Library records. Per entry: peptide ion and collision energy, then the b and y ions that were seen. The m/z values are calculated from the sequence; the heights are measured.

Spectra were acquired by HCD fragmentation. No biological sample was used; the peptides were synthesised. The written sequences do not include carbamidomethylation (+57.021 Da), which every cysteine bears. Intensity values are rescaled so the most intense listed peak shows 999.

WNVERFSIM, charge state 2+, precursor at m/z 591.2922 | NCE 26
150.058 640 y1
263.142 255 y2
301.130 546 b2
350.174 23 y3
400.198 128 b3
416.709 11 b6 2+
460.225 198 b7 2+
497.243 32 y4
498.253 12 y8 2+
516.767 184 b8 2+
653.344 155 y5
685.342 91 b5
782.387 512 y6
832.410 76 b6
881.455 999 y7
919.442 533 b7
995.498 532 y8
1032.526 561 b8

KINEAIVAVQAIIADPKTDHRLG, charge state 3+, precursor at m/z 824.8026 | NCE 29
189.123 35 y2
242.186 131 b2
356.229 57 b3
413.730 55 y7 2+
420.253 83 b8 2+
462.257 984 y8 2+
469.787 201 b9 2+
482.283 999 y4
485.272 106 b4
533.816 193 b10 2+
555.289 83 y10 2+
556.309 79 b5
569.335 254 b11 2+
597.310 59 y5
611.831 67 y11 2+
625.877 74 b12 2+
668.373 81 y12 2+
669.393 195 b6
698.358 121 y6
767.920 59 y14 2+
768.461 163 b7
817.455 99 y15 2+
839.499 266 b8
852.973 244 y16 2+
902.507 311 y17 2+
923.506 972 y8
938.567 182 b9
959.049 186 y18 2+
994.568 187 y19 2+
996.062 206 b19 2+
1038.533 178 y9
1059.089 76 y20 2+
1109.570 266 y10
1116.111 236 y21 2+
1137.663 151 b11
1172.653 109 y22 2+
1222.654 199 y11
1250.747 95 b12
1335.738 58 y12
1406.775 57 y13

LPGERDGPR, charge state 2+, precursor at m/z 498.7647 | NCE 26
175.119 75 y1
211.144 13 b2
268.166 9 b3
272.172 12 y2
300.664 63 y5 2+
329.193 997 y3
393.696 135 y7 2+
397.208 13 b4
442.223 142 y8 2+
444.220 30 y4
553.309 17 b5
600.321 16 y5
668.336 999 b6
786.385 12 y7
822.410 29 b8

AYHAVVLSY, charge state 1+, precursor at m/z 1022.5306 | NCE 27
372.167 443 b3
443.204 774 b4
542.272 999 b5
641.341 938 b6
754.425 452 b7
788.430 86 y7
841.457 358 b8

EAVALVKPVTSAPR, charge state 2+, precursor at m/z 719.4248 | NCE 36
175.119 25 y1
201.087 252 b2
272.172 47 y2
300.155 254 b3
343.209 44 y3
364.208 16 y7 2+
371.193 229 b4
428.256 72 y8 2+
430.241 31 y4
484.277 109 b5
531.289 50 y5
534.332 18 y10 2+
569.851 38 y11 2+
583.345 7 b6
619.385 22 y12 2+
630.357 31 y6
727.410 999 y7
855.505 528 y8
954.573 470 y9
1067.657 231 y10
1138.694 230 y11
1237.763 26 y12

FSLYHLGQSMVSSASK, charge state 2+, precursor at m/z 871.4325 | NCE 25
147.113 75 y1
234.145 190 y2
348.192 64 b3
392.214 57 y4
479.246 264 y5
511.255 50 b4
578.314 69 y6
616.309 415 y12 2+
648.314 434 b5
697.840 516 y13 2+
754.382 309 y14 2+
761.398 656 b6
796.387 102 y8
797.898 88 y15 2+
946.478 84 b8
981.467 999 y10
1033.510 66 b9
1094.551 490 y11
1231.610 580 y12
1263.619 174 b11
1350.651 66 b12

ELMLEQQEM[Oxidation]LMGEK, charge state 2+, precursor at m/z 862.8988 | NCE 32
147.113 264 y1
243.134 999 b2
276.155 111 y2
333.177 734 y3
374.174 406 b3
464.217 682 y4
487.258 39 b4
555.252 29 y9 2+
577.301 373 y5
616.301 36 b5
724.337 124 y6
741.836 22 y12 2+
744.360 14 b6
798.378 15 y13 2+
853.379 178 y7
872.418 39 b7
981.438 148 y8
1001.461 27 b8
1109.497 161 y9
1148.496 17 b9
1238.539 226 y10
1261.580 14 b10
1351.623 117 y11
1482.664 65 y12

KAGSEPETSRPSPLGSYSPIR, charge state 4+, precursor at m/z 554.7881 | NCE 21
175.119 26 y1
193.132 96 y3 2+
236.648 146 y4 2+
285.648 24 b6 2+
288.203 14 y2
318.179 229 y5 2+
350.169 67 b7 2+
361.695 115 y6 2+
385.256 584 y3
390.206 116 y7 2+
400.693 27 b8 2+
409.870 37 b12 3+
442.221 146 b13 3+
443.914 7 y12 3+
472.288 999 y4
473.235 92 b5
479.916 45 b14 3+
495.274 24 y9 2+
498.923 82 b15 3+
522.259 195 b10 2+
527.934 135 b16 3+
570.288 16 b6
581.972 75 y16 3+
587.317 13 y11 2+
611.299 187 b18 3+
614.302 694 b12 2+
635.351 408 y5
662.828 22 b13 2+
665.367 25 y12 2+
699.331 34 b7
708.883 29 y13 2+
719.370 631 b14 2+
722.383 134 y6
747.881 654 b15 2+
759.407 85 y14 2+
779.405 472 y7
791.397 703 b16 2+
823.928 17 y15 2+
872.455 9 y16 2+
872.929 192 b17 2+
892.489 20 y8
916.445 35 b18 2+

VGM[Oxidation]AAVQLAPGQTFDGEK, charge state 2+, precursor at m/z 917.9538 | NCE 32
147.113 27 y1
157.097 11 b2
276.155 7 y2
304.133 156 b3
333.177 90 y3
375.170 105 b4
446.207 341 b5
448.204 82 y4
489.730 5 y9 2+
545.275 113 b6
595.272 96 y5
673.334 62 b7
696.320 125 y6
786.418 50 b8
824.378 23 y7
857.455 38 b9
881.400 82 y8
978.453 999 y9
1049.490 403 y10
1162.574 178 y11
1290.632 106 y12
1389.701 117 y13
1460.738 37 y14
1531.775 25 y15

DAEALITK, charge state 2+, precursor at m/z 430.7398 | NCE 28
147.113 189 y1
187.071 594 b2
248.160 386 y2
316.114 123 b3
361.245 218 y3
373.226 32 y7 2+
387.151 83 b4
474.329 219 y4
500.235 39 b5
545.366 717 y5
674.408 999 y6
745.445 47 y7